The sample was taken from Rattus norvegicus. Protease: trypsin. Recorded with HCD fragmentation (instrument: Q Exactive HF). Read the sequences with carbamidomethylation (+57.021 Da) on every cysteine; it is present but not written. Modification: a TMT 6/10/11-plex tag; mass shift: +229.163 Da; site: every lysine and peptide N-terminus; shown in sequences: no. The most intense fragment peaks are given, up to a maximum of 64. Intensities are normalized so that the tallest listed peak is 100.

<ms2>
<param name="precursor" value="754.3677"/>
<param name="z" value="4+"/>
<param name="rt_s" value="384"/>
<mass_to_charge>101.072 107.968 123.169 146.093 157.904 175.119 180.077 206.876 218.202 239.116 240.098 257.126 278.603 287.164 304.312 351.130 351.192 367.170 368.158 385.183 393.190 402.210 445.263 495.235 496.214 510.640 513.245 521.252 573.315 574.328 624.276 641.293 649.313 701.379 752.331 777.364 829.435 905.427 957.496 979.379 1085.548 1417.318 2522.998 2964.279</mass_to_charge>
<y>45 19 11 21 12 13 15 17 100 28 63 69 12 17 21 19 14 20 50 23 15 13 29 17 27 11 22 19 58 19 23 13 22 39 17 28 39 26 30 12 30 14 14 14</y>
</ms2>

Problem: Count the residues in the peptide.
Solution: 22 amino acid residues.

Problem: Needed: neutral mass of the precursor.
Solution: Using (m/z − 1.00728) × 4, the mass is 3013.442 Da.

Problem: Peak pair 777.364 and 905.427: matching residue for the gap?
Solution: A residue mass of 128.059, that of glutamine (Q), matches the observed gap of 128.063.

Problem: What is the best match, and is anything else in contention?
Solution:
1) SQQQQQQQQQQQQQQQQQQM[+15.9949]AR [high, 99%]

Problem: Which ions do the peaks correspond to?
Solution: y1 (175.119) | y3 (393.190) | y4 (521.252) | y5 (649.313) | y6 (777.364) | y7 (905.427) | b2 (445.263) | b3 (573.315) | b4 (701.379) | b5 (829.435) | b6 (957.496) | b7 (1085.548) | internal QQQ (385.183) | internal QQQQ (513.245) | imm(Q) (101.072)

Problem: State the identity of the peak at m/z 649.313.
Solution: What appears at m/z 649.313 is y5, namely the last 5 residues (QQMAR), charge 1+.

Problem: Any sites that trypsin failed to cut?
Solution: No missed sites.

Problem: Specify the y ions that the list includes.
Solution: y1, y3, y4, y5, y6 and y7.